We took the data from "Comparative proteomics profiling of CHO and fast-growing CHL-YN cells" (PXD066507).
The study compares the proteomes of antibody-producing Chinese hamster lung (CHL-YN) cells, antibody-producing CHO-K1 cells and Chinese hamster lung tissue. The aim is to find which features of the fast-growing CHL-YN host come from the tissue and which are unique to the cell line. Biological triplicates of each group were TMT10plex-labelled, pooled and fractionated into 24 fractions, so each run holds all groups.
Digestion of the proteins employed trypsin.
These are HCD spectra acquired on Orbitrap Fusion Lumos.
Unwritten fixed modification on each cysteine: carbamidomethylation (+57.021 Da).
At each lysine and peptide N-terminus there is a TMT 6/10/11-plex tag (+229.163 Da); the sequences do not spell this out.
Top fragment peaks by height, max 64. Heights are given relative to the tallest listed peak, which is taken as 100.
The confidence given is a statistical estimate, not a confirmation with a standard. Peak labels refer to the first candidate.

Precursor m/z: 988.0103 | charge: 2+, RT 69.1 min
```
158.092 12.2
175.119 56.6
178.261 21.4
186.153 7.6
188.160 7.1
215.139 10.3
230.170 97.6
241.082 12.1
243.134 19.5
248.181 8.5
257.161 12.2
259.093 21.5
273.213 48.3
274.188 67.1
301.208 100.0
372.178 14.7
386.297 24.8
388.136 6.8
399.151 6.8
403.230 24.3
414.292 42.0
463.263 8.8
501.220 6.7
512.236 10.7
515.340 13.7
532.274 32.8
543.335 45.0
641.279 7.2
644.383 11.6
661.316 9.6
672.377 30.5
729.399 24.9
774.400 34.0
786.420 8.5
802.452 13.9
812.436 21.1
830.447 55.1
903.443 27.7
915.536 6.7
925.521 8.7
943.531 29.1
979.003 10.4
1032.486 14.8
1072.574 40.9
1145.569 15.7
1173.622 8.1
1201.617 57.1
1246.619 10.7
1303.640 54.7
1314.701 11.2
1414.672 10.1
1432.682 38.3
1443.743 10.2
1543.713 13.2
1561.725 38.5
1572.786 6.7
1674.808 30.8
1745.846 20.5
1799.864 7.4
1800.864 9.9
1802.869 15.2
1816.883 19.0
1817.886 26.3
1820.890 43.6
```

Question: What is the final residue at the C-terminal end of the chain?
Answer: Arginine, symbol R.

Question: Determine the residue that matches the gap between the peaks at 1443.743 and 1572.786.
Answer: The observed gap, 129.043, agrees with the residue mass of glutamate (E), 129.043.

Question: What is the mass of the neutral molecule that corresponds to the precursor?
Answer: The neutral mass is 1974.006 Da, from (m/z − 1.00728) × 2.

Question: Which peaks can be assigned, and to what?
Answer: y1 (175.119), y2 (274.188), y3 (403.230), y4 (532.274), y5 (661.316), y6 (774.400), y7 (903.443), y8 (1032.486), y9 (1145.569), y10 (1246.619), y11 (1303.640), y12 (1432.682), y13 (1561.725), y14 (1674.808), b1 (301.208), b2 (414.292), b3 (543.335), b4 (672.377), b5 (729.399), b6 (830.447), b7 (943.531), b8 (1072.574), b9 (1201.617), b10 (1314.701), b11 (1443.743), b12 (1572.786), y1-NH3 (158.092), y2-NH3 (257.161), y12-H2O (1414.672), y13-H2O (1543.713), b6-H2O (812.436), b7-H2O (925.521), a1 (273.213), a2 (386.297), a3 (515.340), a4 (644.383), a6 (802.452), a7 (915.536), a9 (1173.622), precursor-H2O 2+ (979.003), internal TL (215.139), internal EE-H2O (241.082), internal IE (243.134), internal EE (259.093), internal IEE (372.178), internal EEE (388.136), internal EEIE (501.220), whole tag (230.170)

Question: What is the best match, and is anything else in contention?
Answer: {"AIEEGTLEEIEEEVR": 0.99}

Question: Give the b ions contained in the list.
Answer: b1, b2, b3, b4, b5, b6, b7, b8, b9, b10, b11 and b12.